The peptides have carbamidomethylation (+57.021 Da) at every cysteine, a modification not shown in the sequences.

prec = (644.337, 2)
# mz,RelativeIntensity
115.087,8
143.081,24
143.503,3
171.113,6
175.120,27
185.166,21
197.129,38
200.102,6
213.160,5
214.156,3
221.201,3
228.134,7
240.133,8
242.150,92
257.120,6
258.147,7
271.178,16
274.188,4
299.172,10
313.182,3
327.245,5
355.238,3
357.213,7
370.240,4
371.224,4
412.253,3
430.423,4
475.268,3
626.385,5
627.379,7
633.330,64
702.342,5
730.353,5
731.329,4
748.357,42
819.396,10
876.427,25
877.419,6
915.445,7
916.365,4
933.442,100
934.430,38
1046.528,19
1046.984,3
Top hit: AAVIGGAN[Deamidated]GTSNVR (0.99)
Modified residues: deamidation on N8 | Elemental formula: C52H90N18O20 | Calculated mass: 1286.6579 Da | Backbone bonds with an ion: 10 of 13 | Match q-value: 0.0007 | Organism: Streptococcus pneumoniae | Precursor neutral mass: 1286.659 Da
Identified fragments:
115.087  a2
143.081  b2
171.113  AV internal
175.120  y1
185.166  VI-CO internal
213.160  VI internal
214.156  a3
228.134  IGG internal
242.150  b3
274.188  y2
299.172  IGGA internal
355.238  b4
412.253  b5
475.268  y4
633.330  y6
730.353  y7-H2O
731.329  y7-NH3
748.357  y7
819.396  y8
876.427  y9
915.445  y10-H2O
933.442  y10
1046.528  y11

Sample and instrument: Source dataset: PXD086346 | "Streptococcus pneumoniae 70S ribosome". Organism(s): Streptococcus pneumoniae TIGR4. Recorded for this sample: strain: TIGR4; material: purified 70S ribosome; extract: in-gel trypsin digest, three gel slices. Proteins were proteolysed with trypsin. The instrument used was Q Exactive HF.